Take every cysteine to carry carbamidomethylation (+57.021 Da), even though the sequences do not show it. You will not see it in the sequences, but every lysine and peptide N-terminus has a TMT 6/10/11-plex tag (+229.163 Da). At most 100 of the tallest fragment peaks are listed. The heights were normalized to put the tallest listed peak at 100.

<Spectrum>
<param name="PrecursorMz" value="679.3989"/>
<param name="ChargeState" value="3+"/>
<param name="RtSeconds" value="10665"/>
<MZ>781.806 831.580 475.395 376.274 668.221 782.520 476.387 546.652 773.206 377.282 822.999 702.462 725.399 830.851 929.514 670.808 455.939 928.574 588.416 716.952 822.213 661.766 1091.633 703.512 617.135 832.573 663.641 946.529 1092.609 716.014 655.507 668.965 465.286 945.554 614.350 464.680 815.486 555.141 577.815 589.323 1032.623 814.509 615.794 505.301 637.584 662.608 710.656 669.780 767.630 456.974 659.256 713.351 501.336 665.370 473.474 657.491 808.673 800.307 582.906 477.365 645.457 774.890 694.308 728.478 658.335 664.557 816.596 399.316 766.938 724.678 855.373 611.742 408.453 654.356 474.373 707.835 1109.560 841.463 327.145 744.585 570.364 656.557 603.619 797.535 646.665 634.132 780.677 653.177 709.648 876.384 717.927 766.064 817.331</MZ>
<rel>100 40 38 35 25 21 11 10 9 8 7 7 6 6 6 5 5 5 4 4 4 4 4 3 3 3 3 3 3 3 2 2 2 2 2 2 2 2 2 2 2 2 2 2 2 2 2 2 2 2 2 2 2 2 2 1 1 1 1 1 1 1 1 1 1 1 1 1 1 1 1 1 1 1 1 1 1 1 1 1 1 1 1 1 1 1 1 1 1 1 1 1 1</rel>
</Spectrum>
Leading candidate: ASILNSLYNENLVK, probability 85%
Elemental formula: C86[13C]8H156N20[15N]2O27
Mass error: +1.4 ppm
Intensity explained: 15%
Precursor neutral mass: 2035.175 Da
Order taken from the database: A1-I3, L4-N5, N9-E10, L12-V13
Assignments:
376.274,y1
588.416,y3
702.462,y4
945.554,y6
501.336,b3
728.478,b5
815.486,b6
928.574,b7
1091.633,b8
814.509,y5-NH3
377.282,y1 isotope

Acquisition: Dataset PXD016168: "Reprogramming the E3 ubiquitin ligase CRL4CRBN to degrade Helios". The sample material stems from Homo sapiens. The sample: run type: fraction series; strain: Jurkat; material: cells; health: T-cell acute lymphoblastic leukemia cell line; time: 4 hours; tmt channels: vehicle (DMSO) x3, ALV1 1 µM, ALV2 1 µM; fraction: 3. The protease used was trypsin. The measurements used Orbitrap Fusion Lumos as the mass spectrometer and CID for fragmentation.